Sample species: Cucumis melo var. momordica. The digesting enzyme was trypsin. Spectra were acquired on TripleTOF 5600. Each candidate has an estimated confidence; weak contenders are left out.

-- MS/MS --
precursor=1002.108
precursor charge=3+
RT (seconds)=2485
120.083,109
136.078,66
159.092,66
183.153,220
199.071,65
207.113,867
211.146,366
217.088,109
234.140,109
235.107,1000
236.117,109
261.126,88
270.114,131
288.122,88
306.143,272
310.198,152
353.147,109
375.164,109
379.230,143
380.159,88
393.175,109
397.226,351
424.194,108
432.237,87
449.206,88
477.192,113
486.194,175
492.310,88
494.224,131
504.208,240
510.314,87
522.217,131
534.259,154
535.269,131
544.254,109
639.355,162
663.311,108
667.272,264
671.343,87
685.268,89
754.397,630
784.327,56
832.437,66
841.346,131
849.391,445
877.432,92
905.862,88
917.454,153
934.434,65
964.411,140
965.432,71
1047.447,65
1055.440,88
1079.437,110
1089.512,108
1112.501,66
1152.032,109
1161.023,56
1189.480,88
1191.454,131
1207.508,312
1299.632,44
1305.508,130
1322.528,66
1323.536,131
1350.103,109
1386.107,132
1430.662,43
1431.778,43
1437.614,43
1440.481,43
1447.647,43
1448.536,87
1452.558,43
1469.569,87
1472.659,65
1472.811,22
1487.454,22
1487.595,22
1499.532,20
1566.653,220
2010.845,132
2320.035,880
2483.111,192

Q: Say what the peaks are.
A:
m/z 235.107: b2
m/z 2320.035: y19
m/z 207.113: a2
m/z 849.391: y6
m/z 211.146: int(PI)
m/z 1207.508: y9
m/z 306.143: b3
m/z 667.272: b6-H2O
m/z 504.208: b5-H2O
m/z 1566.653: y12
m/z 2483.111: y20
m/z 534.259: y4
m/z 964.411: y7
m/z 1386.107: b23++
m/z 2010.845: y16
m/z 494.224: a5
m/z 522.217: b5
m/z 841.346: y13++
m/z 1305.508: y10-NH3
m/z 1079.437: y8
m/z 120.083: imm. F
m/z 375.164: b4-H2O
m/z 393.175: b4
m/z 1152.032: y19-NH3++
m/z 1350.103: y22++
m/z 663.311: y5
m/z 905.862: y14++
m/z 1055.440: y17++
m/z 1189.480: y9-H2O
m/z 1469.569: y11
m/z 136.078: imm. Y
m/z 159.092: imm. W
m/z 1322.528: y10
m/z 1452.558: y11-NH3

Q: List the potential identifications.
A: SFASEYPIVSIEDPFDQDDWEHYSK
Confidence: 0.99